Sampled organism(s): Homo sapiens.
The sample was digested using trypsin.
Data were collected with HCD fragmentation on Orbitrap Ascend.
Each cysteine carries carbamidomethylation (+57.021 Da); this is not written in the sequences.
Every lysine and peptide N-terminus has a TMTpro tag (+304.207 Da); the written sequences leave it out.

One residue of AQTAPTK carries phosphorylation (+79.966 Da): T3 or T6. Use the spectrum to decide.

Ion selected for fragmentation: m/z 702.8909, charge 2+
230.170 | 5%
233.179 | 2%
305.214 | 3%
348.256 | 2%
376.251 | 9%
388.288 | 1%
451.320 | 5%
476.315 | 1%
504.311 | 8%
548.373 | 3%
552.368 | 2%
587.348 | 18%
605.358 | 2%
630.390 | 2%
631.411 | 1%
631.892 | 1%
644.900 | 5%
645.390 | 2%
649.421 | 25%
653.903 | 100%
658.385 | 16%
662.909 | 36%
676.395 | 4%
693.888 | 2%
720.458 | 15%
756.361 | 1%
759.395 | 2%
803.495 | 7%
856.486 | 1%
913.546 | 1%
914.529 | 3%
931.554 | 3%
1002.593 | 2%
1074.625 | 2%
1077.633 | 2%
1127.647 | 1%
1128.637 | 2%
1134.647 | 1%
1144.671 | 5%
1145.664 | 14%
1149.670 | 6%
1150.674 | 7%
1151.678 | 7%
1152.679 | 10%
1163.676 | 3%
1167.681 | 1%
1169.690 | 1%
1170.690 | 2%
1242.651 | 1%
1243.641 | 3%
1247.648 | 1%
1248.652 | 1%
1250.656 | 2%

It sits on T3: AQT[+79.9663]APTK. Ion evidence (y2 at 552.368, y3 at 649.421 and y4 at 720.458) fits T3, not T6.

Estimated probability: 99%
Ion assignments: tag ion 305.214, a1 348.256, b1 376.251, y1 451.320, a2 476.315, b2 504.311, y2 552.368, b3-H3PO4 587.348, y3-H2O 631.411, y3 649.421, precursor-H3PO4 2+ 653.903, b4-H3PO4 658.385, precursor-H2O 2+ 693.888, y4 720.458, b4 756.361, y5-H3PO4 803.495, b6-H3PO4 856.486, y6-H3PO4 931.554